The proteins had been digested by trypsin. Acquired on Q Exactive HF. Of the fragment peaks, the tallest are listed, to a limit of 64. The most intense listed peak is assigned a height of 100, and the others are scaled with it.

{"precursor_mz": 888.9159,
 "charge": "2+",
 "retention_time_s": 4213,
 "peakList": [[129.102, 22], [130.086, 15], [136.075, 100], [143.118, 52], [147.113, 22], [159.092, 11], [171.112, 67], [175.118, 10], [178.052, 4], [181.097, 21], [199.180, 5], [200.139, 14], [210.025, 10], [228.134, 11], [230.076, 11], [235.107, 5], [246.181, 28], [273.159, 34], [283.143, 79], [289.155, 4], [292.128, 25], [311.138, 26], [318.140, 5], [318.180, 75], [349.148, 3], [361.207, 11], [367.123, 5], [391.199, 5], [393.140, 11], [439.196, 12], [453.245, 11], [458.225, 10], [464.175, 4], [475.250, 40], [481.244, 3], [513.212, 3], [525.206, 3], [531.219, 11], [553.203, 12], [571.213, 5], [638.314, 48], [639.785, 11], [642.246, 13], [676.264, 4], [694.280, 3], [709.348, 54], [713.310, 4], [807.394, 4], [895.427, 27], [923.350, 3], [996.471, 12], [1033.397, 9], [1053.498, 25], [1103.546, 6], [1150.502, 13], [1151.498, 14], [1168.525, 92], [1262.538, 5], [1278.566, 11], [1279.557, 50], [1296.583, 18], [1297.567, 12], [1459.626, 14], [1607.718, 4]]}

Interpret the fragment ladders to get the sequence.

Converting the precursor at m/z 888.9159 (2+) to neutral mass gives 1775.817 Da.

Reading from the C-terminal end, the y series starts at water plus a proton (19.018):
y1 147.113: +128.095 = K
y2 246.181: +99.068 = V
y3 361.207: +115.026 = D
y4 475.250: +114.043 = N
y5 638.314: +163.064 = Y
y6 709.348: +71.034 = A
y7 895.427: +186.079 = W
y8 996.471: +101.044 = T
y9 1053.498: +57.027 = G
y10 1168.525: +115.027 = possibly D
y11 1296.583: +128.058 = Q
The gap from the last y ion to the whole peptide (MH+) is 480.24, which corresponds to a gap that this step does not resolve

Series: b; read from: N-terminus; start: a proton (1.007):
b2 171.112: +170.105 = possibly A + V, or G + L/I (order not shown)
b3 318.180: +147.068 = F
b4 481.244: +163.064 = Y

Partial sequence: <gap 170.105>FYQ<gap 115.027>GTWAYNDVK.

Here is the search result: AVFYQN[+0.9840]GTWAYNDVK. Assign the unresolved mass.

- AV: calculated 170.106, observed 170.105
- N[+0.9840]: calculated 115.027, observed 115.027
Whole peptide: calculated 1775.816 Da, measured 1775.817.

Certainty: very high
Assignments:
| m/z | ion |
|---|---|
| 129.102 | y1-H2O |
| 130.086 | y1-NH3 |
| 136.075 | immonium Y |
| 143.118 | a2 |
| 147.113 | y1 |
| 159.092 | immonium W |
| 171.112 | b2 |
| 230.076 | internal ND |
| 235.107 | internal AY |
| 246.181 | y2 |
| 283.143 | internal FY-CO |
| 292.128 | internal YQ |
| 311.138 | internal FY |
| 318.180 | b3 |
| 349.148 | internal AYN |
| 361.207 | y3 |
| 393.140 | internal YND |
| 439.196 | internal FYQ |
| 458.225 | y4-NH3 |
| 464.175 | internal YQN[+0.9840]G |
| 475.250 | y4 |
| 481.244 | b4 |
| 638.314 | y5 |
| 639.785 | y11-H2O++ |
| 709.348 | y6 |
| 895.427 | y7 |
| 996.471 | y8 |
| 1053.498 | y9 |
| 1151.498 | y10-NH3 |
| 1168.525 | y10 |
| 1278.566 | y11-H2O |
| 1279.557 | y11-NH3 |
| 1296.583 | y11 |